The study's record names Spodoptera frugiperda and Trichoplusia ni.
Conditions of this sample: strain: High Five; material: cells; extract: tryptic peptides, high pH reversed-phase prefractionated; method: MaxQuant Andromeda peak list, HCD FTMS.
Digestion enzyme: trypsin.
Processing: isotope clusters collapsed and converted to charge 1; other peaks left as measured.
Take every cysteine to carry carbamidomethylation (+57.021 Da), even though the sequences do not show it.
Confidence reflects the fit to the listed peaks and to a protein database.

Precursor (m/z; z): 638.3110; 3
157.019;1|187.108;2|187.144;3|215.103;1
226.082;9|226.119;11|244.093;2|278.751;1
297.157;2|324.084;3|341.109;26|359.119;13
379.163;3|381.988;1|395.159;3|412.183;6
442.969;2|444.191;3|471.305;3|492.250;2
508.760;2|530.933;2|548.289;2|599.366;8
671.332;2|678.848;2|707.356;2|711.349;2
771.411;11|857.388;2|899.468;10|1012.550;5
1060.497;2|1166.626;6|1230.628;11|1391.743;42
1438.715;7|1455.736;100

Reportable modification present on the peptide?
Yep: oxidation on M8.

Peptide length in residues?
A total of 17 residues.

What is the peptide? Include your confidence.
1. ENDVPQAM[+15.9949]LQGDQPARK, probability 99%

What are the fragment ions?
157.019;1 unassigned|187.108;2 internal-DV-CO|187.144;3 unassigned|215.103;1 internal-DV
226.082;9 b2-H2O|226.119;11 internal-PQ|244.093;2 b2|278.751;1 unassigned
297.157;2 internal-PQA|324.084;3 unassigned|341.109;26 b3-H2O|359.119;13 b3
379.163;3 unassigned|381.988;1 unassigned|395.159;3 unassigned|412.183;6 internal-DQPA
442.969;2 unassigned|444.191;3 internal-PQAM[+15.9949]|471.305;3 y4|492.250;2 unassigned
508.760;2 unassigned|530.933;2 unassigned|548.289;2 unassigned|599.366;8 y5
671.332;2 y12-NH3++|678.848;2 unassigned|707.356;2 unassigned|711.349;2 unassigned
771.411;11 y7|857.388;2 unassigned|899.468;10 y8|1012.550;5 y9
1060.497;2 unassigned|1166.626;6 y11-CH4SO|1230.628;11 y11|1391.743;42 y13-CH4SO
1438.715;7 y13-NH3|1455.736;100 y13

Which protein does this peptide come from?
SFRICE_008953 (SFRICE_008953, A0A2H1VZB2, Spodoptera frugiperda), residues 272 to 288 (not unique: other genes encoding it, 2).

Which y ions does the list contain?
y4, y5, y7, y8, y9, y11 and y13.

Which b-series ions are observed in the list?
b2 and b3.

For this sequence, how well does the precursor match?
m/z calculated: 638.3109. Resulting error: +0.2 ppm.